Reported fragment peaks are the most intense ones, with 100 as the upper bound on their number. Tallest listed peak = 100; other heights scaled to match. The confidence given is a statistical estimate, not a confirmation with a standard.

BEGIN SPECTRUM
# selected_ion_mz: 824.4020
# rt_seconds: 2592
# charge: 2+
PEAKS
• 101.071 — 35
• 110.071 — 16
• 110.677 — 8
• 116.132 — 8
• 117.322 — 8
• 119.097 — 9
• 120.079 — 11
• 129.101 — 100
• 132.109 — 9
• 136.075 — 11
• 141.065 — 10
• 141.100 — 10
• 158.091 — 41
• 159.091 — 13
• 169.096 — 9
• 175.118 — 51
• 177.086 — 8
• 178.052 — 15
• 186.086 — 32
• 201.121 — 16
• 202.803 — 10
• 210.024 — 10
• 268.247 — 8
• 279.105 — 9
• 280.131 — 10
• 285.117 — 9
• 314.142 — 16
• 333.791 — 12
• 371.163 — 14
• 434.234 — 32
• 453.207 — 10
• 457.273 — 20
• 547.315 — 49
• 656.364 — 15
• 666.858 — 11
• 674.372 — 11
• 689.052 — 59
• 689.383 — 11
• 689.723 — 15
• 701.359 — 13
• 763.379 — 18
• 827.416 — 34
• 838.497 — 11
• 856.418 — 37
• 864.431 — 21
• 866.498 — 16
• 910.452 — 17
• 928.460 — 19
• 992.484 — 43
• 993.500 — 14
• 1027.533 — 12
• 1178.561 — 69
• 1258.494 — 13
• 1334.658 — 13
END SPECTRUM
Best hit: NAQGVWQTTDIASTR
Chance of being right: 0.99
Modified residues: none
Molecular formula: C69H110N22O25
Theoretical neutral mass: 1646.8012 Da
Mass error: -7.2 ppm
Protein's organism: Streptomyces coelicolor
Precursor neutral mass: 1646.789 Da
Order taken from the database: N1-A2, T9-D10, A12-T14
Ions assigned: Imm-Q 101.071, a2 158.091, Imm-W 159.091, y1 175.118, b2 186.086, b3 314.142, b4 371.163, y4 434.234, b5-NH3 453.207, y5 547.315, y7 763.379, y8 864.431, y9 992.484, y10 1178.561, y12 1334.658

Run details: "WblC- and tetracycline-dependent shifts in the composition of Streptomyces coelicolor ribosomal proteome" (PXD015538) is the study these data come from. Organism of origin: Streptomyces coelicolor A3(2). YEME cultures treated with 0.25 µg/ml tetracycline for 2 h; 70S ribosomes purified by sucrose gradient, urea denatured, reduced, alkylated, trypsin digested, C18 cleaned; nanoLC C18 100 min gradient, Q Exactive HCD, label-free quantification in MaxQuant. Sample details: strain: A3(2); material: 70S ribosome fraction; genotype: wblC deletion mutant; treatment: tetracycline; dose: 0.25 µg/ml; time: 2 h. The proteins underwent trypsin digestion. Spectra were recorded on Q Exactive using HCD fragmentation.